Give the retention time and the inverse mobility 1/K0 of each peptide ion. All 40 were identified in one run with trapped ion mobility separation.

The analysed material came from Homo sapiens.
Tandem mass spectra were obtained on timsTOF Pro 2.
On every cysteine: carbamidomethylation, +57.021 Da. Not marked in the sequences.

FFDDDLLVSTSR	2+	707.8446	77.4	1.047
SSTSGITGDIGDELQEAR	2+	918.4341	66.1	1.114
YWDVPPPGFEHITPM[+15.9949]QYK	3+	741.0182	74.0	0.891
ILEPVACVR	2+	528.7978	53.3	0.885
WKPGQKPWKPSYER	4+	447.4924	33.4	0.847
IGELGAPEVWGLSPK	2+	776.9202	80.3	1.071
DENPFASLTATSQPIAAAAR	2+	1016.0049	83.0	1.188
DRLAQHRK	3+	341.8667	58.2	0.704
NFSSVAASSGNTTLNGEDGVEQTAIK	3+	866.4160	62.1	1.126
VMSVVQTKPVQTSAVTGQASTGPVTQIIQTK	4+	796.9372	70.8	1.065
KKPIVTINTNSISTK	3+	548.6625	39.6	0.845
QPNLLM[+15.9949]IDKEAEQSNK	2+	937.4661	53.4	1.185
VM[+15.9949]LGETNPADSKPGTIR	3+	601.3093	43.4	0.921
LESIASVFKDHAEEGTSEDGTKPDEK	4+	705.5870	56.0	0.997
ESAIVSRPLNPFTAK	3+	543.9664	59.9	0.898
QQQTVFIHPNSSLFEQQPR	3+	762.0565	65.5	1.011
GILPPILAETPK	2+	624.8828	81.8	0.967
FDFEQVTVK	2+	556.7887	63.7	0.885
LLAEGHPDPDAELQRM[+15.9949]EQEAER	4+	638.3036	52.8	0.973
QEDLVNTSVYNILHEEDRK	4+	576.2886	71.3	0.858
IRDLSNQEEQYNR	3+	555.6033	31.4	0.835
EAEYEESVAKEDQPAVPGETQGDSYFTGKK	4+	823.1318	57.4	1.079
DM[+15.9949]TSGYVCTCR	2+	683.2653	51.5	0.983
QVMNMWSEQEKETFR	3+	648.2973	59.3	0.930
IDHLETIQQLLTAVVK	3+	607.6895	98.2	0.891
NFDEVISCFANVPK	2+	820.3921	84.6	1.155
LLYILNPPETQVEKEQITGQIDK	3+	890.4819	78.4	1.031
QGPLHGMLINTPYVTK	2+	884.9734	64.8	1.162
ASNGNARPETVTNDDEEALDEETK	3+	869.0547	44.9	0.987
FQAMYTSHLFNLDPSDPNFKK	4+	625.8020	74.6	0.940
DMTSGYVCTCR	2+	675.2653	44.3	0.993
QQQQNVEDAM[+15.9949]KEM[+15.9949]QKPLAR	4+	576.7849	27.5	0.838
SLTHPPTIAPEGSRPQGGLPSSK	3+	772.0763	47.2	1.009
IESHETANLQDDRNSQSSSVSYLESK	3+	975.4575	45.7	1.065
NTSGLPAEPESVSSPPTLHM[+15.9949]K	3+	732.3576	54.6	0.985
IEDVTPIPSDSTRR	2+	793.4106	45.5	1.052
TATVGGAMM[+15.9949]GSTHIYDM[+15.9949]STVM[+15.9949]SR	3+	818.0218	52.3	1.062
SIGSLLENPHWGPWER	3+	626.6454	80.9	0.915
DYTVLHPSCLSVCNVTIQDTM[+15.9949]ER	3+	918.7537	74.3	1.049
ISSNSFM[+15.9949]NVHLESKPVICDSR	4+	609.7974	56.4	0.914